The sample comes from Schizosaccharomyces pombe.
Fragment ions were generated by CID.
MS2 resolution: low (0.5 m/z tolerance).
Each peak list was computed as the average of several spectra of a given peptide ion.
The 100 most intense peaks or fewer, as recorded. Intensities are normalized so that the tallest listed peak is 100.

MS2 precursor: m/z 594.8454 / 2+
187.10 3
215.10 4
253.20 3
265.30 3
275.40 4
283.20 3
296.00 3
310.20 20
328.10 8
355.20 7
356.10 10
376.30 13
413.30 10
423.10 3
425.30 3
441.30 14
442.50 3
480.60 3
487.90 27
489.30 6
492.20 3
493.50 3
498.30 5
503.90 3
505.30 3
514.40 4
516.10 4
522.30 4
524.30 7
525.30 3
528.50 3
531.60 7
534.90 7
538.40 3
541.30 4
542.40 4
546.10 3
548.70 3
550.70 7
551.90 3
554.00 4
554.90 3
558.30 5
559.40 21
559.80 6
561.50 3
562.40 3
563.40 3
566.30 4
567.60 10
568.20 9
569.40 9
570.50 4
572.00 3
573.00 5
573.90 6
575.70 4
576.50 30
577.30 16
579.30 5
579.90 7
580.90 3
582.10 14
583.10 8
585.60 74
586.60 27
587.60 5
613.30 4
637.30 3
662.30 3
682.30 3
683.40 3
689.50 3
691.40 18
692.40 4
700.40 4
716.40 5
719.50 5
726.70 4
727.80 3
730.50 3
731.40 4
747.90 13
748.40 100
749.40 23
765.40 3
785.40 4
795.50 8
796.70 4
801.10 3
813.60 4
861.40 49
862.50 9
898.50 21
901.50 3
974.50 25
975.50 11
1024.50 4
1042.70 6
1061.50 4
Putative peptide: LTIIGDSITQK [99%]
Molecular formula: C52H93N13O18
Monoisotopic mass: 1187.6762 Da
Intensity explained: 58%
Residues whose order the peaks leave open: L1-T2, T9-Q10
Identified fragments:
a(2)	187.10
b(2)	215.10
b(3)-H2O	310.20
b(3)	328.10
y(3)	376.30
a(4)	413.30
b(4)	441.30
y(9)++	487.90
y(4)	489.30
b(5)	498.30
y(5)-H2O	558.30
y(5)-NH3	559.40
y(5)	576.50
prec-H2O++	585.60
b(6)	613.30
b(7)-H2O	682.30
y(6)	691.40
y(6) M+1	692.40
b(7)	700.40
y(7)-NH3	731.40
y(7)	748.40
y(7) M+1	749.40
b(8)-H2O	795.50
b(8)	813.60
y(8)	861.40
y(8) M+1	862.50
y(9)	974.50
y(9) M+1	975.50
b(10)-H2O	1024.50
b(10)	1042.70